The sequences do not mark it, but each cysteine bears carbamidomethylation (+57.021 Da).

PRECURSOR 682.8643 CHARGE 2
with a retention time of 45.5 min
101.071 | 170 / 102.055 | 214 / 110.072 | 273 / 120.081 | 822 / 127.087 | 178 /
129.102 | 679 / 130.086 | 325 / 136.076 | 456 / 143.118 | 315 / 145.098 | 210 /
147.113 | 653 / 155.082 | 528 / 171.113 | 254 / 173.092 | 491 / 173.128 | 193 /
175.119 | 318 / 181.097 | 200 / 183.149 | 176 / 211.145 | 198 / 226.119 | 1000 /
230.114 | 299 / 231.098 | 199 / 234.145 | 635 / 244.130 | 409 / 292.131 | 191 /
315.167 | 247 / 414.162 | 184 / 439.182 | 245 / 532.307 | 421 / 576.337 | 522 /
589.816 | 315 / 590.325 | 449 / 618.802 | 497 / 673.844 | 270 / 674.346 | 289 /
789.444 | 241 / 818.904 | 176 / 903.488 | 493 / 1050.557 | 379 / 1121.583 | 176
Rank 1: ATAAFNNVGTAISK
Confidence: almost certain, 99%
Molecular formula: C59H97N17O20; Mass error: +3.3 ppm; Source protein: Tumor protein D53 (Tpd52l1, O54818); Location: 110-123; Protein's organism: Mus musculus; Neutral mass: 1363.714 Da; Order not fixed by the main ion series: A1-T2, N7-V8, G9-I12
Matched peaks: Imm-F (120.081) | y1-H2O (129.102) | y1-NH3 (130.086) | a2 (145.098) | y1 (147.113) | b2-H2O (155.082) | b2 (173.092) | b3-H2O (226.119) | int. GTA (230.114) | y2 (234.145) | b3 (244.130) | b4 (315.167) | y6 (576.337) | precursor-NH3++ (674.346) | y8 (789.444) | y9 (903.488) | y10 (1050.557) | y11 (1121.583)

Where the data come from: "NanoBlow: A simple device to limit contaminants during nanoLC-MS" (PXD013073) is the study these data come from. Sampled organism(s): Mus musculus. Whole mouse brain lysed in SDC, reduced/alkylated, trypsin digested, HLB-SPE cleanup; Easy-nLC 1000 with 7 cm C18-AQ column, 12 or 120 min gradients, Q Exactive positive mode, top-15 DDA HCD. The sample: material: brain tryptic digest; dose: 100 ng peptide injected. Protease: trypsin. These are HCD spectra acquired on Q Exactive.